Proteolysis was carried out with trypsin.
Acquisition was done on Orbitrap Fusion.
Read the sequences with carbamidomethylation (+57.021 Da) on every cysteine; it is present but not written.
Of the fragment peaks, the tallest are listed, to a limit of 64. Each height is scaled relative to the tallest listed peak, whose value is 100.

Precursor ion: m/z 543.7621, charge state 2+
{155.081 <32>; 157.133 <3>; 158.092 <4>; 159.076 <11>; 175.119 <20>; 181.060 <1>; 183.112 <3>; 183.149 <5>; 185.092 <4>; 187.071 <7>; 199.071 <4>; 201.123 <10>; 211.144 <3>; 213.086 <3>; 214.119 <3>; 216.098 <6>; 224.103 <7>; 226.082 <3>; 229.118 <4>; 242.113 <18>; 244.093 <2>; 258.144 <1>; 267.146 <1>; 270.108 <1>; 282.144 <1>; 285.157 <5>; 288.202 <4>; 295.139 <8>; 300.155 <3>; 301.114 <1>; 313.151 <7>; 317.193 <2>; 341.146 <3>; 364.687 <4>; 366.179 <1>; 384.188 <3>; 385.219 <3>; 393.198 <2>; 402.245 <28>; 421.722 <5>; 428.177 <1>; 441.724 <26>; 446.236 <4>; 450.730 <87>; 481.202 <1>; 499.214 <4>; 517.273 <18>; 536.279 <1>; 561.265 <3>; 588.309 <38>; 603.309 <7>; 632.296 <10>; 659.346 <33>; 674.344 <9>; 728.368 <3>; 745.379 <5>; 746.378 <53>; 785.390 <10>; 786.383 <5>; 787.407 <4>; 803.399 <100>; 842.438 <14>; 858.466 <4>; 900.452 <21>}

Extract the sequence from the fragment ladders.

Precursor record: m/z 543.7621 | charge 2+ | neutral mass 1085.510 Da.

Reading the y ions from the C-terminus, with water plus a proton (19.018) as the start:
y1 175.119: +156.101 = R
y2 288.202: +113.083 = L/I
y3 402.245: +114.043 = N
y4 517.273: +115.028 = D
y5 588.309: +71.036 = A
y6 659.346: +71.037 = A
y7 746.378: +87.032 = S
y8 803.399: +57.021 = G
y9 900.452: +97.053 = P
Beyond the last y ion, up to the whole peptide (MH+): 186.06 = possibly W, or A + D, or E + G (order not shown)

Take a proton (1.007) as the start and read the b series from the N-terminus:
b? 187.071: +186.064 = possibly W, or A + D, or E + G (order not shown)
b? 341.146: +154.075 = possibly G + P (order not shown)
b? 428.177: +87.031 = S
b? 499.214: +71.037 = A

That gives [gap 186.064]PGSAADNLR; these steps do not settle the rest. L stands for leucine or isoleucine, which have the same mass.

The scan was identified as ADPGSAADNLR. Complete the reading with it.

Gap 186.064 -> AD (186.064)
The whole peptide comes to 1085.510 Da, against 1085.510 measured.

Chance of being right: 99%
Explained peaks: 803.399 y8, 450.730 y9++, 746.378 y7, 588.309 y5, 659.346 y6, 155.081 int(PG), 402.245 y3, 441.724 y9-H2O++, 900.452 y9, 175.119 y1, 517.273 y4, 242.113 int(PGS), 159.076 a2, 785.390 y8-H2O, 313.151 a4, 187.071 b2, 224.103 int(PGS-H2O), 216.098 int(GSA), 185.092 int(DP-CO), 288.202 y2, 499.214 b6, 158.092 y1-NH3, 364.687 y7-H2O++, 385.219 y3-NH3, 384.188 int(PGSAA), 728.368 y7-H2O, 213.086 int(DP), 341.146 b4, 393.198 y8-H2O++, 481.202 b6-H2O, 270.108 int(DPG), 301.114 int(ADN), 428.177 b5
Looks chimeric with: EVALAGAQAEK, 2+, precursor 543.79. Ions: 229.118 b2, 300.155 b3, 603.309 y6, 674.344 y7, 858.466 y9